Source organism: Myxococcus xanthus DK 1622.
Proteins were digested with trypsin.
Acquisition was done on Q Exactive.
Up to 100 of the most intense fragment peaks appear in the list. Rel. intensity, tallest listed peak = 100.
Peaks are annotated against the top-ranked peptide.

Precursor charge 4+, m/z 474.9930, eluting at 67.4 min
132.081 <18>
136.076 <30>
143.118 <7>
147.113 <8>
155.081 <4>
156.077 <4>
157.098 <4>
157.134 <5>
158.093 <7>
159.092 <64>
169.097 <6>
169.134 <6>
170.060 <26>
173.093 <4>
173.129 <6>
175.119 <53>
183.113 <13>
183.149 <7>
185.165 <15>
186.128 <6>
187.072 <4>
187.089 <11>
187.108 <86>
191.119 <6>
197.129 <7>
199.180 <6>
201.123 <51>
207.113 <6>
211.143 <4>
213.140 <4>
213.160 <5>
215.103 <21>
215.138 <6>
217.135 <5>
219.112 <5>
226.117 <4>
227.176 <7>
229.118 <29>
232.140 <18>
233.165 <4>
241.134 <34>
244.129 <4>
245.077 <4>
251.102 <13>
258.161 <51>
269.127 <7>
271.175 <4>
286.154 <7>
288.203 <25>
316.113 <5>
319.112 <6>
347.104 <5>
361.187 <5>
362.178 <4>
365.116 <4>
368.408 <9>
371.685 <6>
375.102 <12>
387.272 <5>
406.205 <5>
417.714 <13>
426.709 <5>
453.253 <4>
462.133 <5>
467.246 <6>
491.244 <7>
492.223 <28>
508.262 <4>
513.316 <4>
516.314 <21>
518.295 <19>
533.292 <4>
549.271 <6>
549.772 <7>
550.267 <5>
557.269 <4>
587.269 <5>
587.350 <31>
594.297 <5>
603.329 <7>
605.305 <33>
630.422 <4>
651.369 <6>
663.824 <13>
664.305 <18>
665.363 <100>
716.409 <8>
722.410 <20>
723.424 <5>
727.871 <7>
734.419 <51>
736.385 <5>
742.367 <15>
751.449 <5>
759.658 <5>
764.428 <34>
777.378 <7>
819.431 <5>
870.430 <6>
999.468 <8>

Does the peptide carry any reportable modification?
No, none to report.

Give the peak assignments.
y1 = 175.12, y2 = 232.14, y3 = 361.19, y4 = 492.22, y5 = 605.31, y6 = 742.37, y6(2+) = 371.69, y7 = 870.43, y8 = 999.47, y9(2+) = 549.77, y11(2+) = 663.82, y12(2+) = 727.87, b2 = 229.12, b5(2+) = 286.15, y1-NH3 = 158.09, y7-H2O(2+) = 426.71, a2 = 201.12

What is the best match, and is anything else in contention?
1) VEDVKDIVEQHLMEGR: 0.99